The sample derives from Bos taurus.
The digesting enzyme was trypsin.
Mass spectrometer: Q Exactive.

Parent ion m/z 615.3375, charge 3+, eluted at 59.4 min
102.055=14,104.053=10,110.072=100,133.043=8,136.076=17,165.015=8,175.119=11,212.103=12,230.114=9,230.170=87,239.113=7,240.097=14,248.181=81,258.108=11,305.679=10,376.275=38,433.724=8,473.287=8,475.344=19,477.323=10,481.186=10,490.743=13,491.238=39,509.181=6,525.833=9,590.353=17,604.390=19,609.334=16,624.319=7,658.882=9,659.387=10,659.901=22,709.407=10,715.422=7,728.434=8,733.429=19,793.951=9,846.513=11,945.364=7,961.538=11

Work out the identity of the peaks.
y1	376.275
y2	475.344
y3	604.390
y4	733.429
y5	846.513
y6	961.538
y7++	659.901
y8++	728.434
y9++	793.951
b2	258.108
y4-H2O	715.422
b2-H2O	240.097
b4-NH3	509.181
b5-NH3++	433.724
b6-H2O++	490.743
b6-NH3++	491.238
a2	230.114
prec-H2O+++	609.334
imm E	102.055
imm M	104.053
imm H	110.072
whole tag	230.170

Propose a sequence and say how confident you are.
QEMHK(+229.16)DLEEVK(+229.16), 99%